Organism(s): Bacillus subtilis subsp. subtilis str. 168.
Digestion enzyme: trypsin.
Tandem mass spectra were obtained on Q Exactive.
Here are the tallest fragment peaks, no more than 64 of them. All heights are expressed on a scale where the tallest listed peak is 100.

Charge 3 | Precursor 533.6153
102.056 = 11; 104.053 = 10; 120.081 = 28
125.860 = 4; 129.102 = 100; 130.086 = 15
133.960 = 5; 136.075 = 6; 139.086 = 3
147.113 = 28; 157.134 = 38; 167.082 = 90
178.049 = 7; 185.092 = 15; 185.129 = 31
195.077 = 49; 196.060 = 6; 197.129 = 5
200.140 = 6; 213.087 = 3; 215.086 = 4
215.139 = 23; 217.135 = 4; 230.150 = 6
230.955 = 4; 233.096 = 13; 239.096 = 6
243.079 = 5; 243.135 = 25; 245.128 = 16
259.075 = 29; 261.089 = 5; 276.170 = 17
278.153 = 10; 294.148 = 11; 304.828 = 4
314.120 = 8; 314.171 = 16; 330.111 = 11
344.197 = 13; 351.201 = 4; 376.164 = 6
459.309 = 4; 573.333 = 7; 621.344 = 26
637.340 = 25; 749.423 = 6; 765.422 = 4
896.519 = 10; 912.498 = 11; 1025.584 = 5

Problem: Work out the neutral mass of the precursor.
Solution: In daltons, 1597.824, from (m/z − 1.00728) × 3.

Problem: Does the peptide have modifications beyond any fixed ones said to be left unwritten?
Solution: Affirmative: oxidation on M12.

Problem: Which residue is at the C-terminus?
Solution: Lysine [K].

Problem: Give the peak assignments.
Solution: 147.113 -> y(1) +K, 294.148 -> y(2) +M(ox), 637.340 -> y(5) +PFV, 765.422 -> y(6) +K, 912.498 -> y(7) +F, 1025.584 -> y(8) +L, 261.089 -> b(2) +EM, 129.102 -> y(1)-H2O, 130.086 -> y(1)-NH3, 230.150 -> y(2)-CH4SO, 243.079 -> b(2)-H2O, 314.120 -> b(3)-H2O, 102.056 -> a(1), 233.096 -> a(2), 314.171 -> ALE internal, 344.197 -> PFV internal, 104.053 -> imm. M, 120.081 -> imm. F

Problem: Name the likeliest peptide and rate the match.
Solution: EMALELFKPFVM(ox)K (99%)